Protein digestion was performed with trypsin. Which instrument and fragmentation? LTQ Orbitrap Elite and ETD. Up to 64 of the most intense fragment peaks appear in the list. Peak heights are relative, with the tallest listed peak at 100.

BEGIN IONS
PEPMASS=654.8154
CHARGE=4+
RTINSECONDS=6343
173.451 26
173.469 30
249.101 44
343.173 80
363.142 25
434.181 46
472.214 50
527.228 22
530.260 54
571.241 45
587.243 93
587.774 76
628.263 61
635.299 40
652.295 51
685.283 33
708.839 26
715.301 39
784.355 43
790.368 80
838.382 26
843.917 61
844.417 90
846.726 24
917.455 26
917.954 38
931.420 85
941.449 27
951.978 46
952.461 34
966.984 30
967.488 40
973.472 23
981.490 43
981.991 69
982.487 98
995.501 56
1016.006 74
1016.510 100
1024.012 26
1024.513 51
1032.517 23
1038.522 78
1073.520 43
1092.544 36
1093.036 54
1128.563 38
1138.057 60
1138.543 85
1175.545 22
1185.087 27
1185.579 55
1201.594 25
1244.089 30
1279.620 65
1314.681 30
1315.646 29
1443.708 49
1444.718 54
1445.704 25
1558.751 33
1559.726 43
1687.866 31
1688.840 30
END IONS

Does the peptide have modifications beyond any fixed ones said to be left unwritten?
Yes. Mods: carbamidomethylation on C2.

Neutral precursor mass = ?
It is 2615.232 Da, since (m/z − 1.00728) × 4 gives that value.

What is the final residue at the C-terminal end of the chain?
K = lysine.

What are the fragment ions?
- 1016.51: c18^2+ 13C
- 587.24: z5
- 844.42: z14^2+ 13C
- 931.42: c9
- 790.37: c14^2+
- 343.17: z3
- 1038.52: z9
- 587.77: c11^2+
- 1016.01: c18^2+
- 843.92: z14^2+
- 628.26: c6
- 1138.06: c20^2+
- 995.50: z17^2+
- 1185.58: z21^2+ 13C
- 1093.04: z19^2+ 13C
- 530.26: c10^2+
- 1444.72: z12+1
- 652.30: c12^2+
- 1024.51: z18^2+ 13C
- 472.21: z4
- 1443.71: z12
- 434.18: c4
- 951.98: c17^2+
- 571.24: c5
- 249.10: c2
- 784.36: c8
- 1073.52: c19^2+
- 967.49: z16^2+ 13C
- 715.30: z6
- 917.95: z15^2+ 13C
- 1092.54: z19^2+
- 1558.75: z13
- 685.28: c7
- 1314.68: z11
- 966.98: z16^2+
- 1244.09: c22^2+
- 1185.09: z21^2+
- 1024.01: z18^2+
- 917.46: z15^2+
- 708.84: c13^2+
- 363.14: c3
- 1201.59: z10

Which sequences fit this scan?
AC[+57.0215]NAHGGVFKDEIYIPLQDEDPK (confidence 0.99)

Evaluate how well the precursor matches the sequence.
Calc. m/z 654.8154, error 0.0 ppm.

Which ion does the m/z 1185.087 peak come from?
The ion z21^2+ gives the peak at m/z 1185.087; it corresponds to the last 21 residues (NAHGGVFKDEIYIPLQDEDPK), charge 2+.